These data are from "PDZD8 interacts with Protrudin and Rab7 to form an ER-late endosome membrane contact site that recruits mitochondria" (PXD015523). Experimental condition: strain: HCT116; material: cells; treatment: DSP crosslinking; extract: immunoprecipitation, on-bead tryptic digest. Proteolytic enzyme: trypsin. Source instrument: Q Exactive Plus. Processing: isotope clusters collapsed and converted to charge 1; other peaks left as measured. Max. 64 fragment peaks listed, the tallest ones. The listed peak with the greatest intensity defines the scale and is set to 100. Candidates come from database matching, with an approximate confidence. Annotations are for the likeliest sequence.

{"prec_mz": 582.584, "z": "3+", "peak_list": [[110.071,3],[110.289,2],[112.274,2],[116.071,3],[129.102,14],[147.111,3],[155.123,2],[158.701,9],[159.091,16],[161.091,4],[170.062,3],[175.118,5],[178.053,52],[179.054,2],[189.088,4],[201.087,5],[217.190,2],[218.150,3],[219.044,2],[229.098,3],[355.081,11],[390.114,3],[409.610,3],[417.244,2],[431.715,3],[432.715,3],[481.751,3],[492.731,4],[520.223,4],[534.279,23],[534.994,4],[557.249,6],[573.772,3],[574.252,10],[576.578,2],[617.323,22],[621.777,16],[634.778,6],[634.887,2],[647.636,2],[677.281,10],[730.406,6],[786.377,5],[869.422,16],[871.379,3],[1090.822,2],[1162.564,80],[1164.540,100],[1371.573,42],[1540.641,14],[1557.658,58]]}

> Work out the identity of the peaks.
175.118 y1; 869.422 y8; 492.731 y9²⁺; 557.249 y10²⁺; 621.777 y11²⁺; 1371.573 y12; 1557.658 y13; 189.088 b2; 677.281 y12-H2O²⁺; 1540.641 y13-NH3; 161.091 a2; 576.578 precursor-H2O³⁺; 159.091 immonium W

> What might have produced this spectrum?
STWEEEDSGYGSSRR
Match confidence: 99%